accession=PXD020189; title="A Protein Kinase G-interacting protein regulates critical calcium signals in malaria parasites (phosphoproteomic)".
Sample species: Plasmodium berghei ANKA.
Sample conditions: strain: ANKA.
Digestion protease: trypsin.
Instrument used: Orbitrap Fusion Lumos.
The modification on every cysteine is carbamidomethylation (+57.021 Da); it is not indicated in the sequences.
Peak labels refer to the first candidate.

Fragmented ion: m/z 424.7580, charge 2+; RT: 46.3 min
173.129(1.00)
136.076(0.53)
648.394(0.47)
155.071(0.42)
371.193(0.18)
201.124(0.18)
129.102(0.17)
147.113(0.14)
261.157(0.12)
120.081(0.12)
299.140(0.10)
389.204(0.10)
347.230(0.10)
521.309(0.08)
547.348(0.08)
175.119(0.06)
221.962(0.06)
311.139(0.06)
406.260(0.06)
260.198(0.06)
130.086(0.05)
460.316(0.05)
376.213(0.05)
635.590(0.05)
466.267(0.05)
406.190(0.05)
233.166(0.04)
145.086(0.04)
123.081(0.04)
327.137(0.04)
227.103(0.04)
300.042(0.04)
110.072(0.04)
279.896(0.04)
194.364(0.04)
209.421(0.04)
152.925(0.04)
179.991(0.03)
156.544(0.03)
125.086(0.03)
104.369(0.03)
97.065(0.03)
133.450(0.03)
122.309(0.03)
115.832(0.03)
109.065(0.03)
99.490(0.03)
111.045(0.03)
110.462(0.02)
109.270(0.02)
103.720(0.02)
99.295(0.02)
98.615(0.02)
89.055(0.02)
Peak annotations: 129.102 is y1-H2O; 130.086 is y1-NH3; 147.113 is y1; 173.129 is a2; 201.124 is b2; 260.198 is y2; 347.230 is y3; 371.193 is b4-H2O; 389.204 is b4; 460.316 is y4; 547.348 is y5; 648.394 is y6
Proposed peptide: SITSLSIK (confident)
Mods: none
Chemical formula: C37H69N9O13
Share of listed intensity explained: 49%
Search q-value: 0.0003
Source protein: Repetitive organellar protein, putative (PBANKA_0301000, A0A509AHG7)